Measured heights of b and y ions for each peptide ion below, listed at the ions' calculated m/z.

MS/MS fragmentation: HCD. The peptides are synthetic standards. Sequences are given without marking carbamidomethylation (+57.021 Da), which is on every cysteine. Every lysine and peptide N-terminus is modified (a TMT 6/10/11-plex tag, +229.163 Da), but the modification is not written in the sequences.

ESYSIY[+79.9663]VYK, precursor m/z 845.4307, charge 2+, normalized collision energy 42
359.213	96 <b1>
376.276	100 <y1>
446.245	84 <b2>
539.339	80 <y2>
609.308	62 <b3>
638.407	39 <y3>
666.328	6 <y8++>
696.340	98 <b4>
809.424	52 <b5>
881.437	14 <y4>
1052.454	22 <b6>

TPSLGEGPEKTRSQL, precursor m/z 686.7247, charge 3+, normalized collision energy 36
331.218	33 <b1>
481.303	7 <y6++>
503.294	1 <y4>
515.303	5 <b3>
594.351	4 <y8++>
604.341	2 <y5>
622.862	28 <y9++>
628.387	4 <b4>
685.408	5 <b5>
687.383	100 <y10++>
715.894	4 <y11++>
727.916	3 <b10++>
772.436	2 <y12++>
778.440	1 <b11++>
814.451	8 <b6>
815.952	2 <y13++>
856.491	1 <b12++>
864.478	26 <y14++>
871.472	3 <b7>
1187.695	1 <y8>
1244.716	2 <y9>

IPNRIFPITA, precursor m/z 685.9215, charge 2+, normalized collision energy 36
191.103	23 <y2>
304.187	1 <y3>
343.254	100 <b1>
401.239	16 <y4>
412.271	7 <b5++>
485.805	23 <b6++>
534.332	36 <b7++>
548.308	6 <y5>
554.350	2 <b3>
590.874	29 <b8++>
641.398	19 <b9++>
710.451	4 <b4>
817.493	1 <y7>
823.535	2 <b5>
931.536	2 <y8>
970.604	8 <b6>
1028.589	96 <y9>
1180.740	3 <b8>

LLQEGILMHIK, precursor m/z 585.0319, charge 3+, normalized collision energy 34
313.713	91 <y3++>
343.254	8 <b1>
376.276	91 <y1>
379.233	32 <y4++>
435.775	23 <y5++>
456.338	8 <b2>
489.360	100 <y2>
492.317	3 <y6++>
520.828	10 <y7++>
584.397	14 <b3>
626.419	83 <y3>
632.868	35 <b9++>
649.379	2 <y9++>
689.410	10 <b10++>
705.921	5 <y10++>
713.440	11 <b4>
757.459	36 <y4>
770.461	56 <b5>
870.543	11 <y5>
883.545	54 <b6>
996.629	34 <b7>
1127.670	21 <b8>

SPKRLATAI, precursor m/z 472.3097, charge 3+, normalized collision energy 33
132.102	100 <y1>
203.139	74 <y2>
317.202	45 <b1>
386.260	47 <b3++>
464.311	21 <b4++>
549.863	75 <y8++>
556.371	4 <b6++>
606.895	26 <b7++>
642.414	28 <b8++>
644.409	26 <y6>

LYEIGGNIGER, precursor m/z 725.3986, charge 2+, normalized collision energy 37
175.119	82 <y1>
304.162	5 <y2>
343.254	100 <b1>
361.183	16 <y3>
474.267	15 <y4>
506.318	40 <b2>
588.310	5 <y5>
635.360	84 <b3>
645.331	8 <y6>
702.353	35 <y7>
748.444	25 <b4>
805.466	12 <b5>
815.437	43 <y8>
862.487	20 <b6>
944.480	20 <y9>
976.530	40 <b7>
1089.614	7 <b8>
1107.543	55 <y10>
1146.636	5 <b9>
1275.678	19 <b10>

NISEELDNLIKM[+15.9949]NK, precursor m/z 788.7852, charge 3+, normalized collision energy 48
344.213	100 <b1>
376.276	26 <y1>
457.297	35 <b2>
490.319	18 <y2>
544.329	22 <b3>
673.372	32 <b4>
802.414	34 <b5>
915.498	7 <b6>
1030.525	17 <b7>
1144.568	10 <b8>
1257.652	4 <b9>
1370.736	2 <b10>

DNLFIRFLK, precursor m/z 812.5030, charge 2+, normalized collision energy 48
345.197	68 <b1>
376.276	52 <y1>
459.240	100 <b2>
489.360	22 <y2>
572.324	97 <b3>
636.428	23 <y3>
640.408	5 <y8++>
719.393	84 <b4>
792.529	4 <y4>
832.477	21 <b5>
988.578	6 <b6>
1279.809	5 <y8>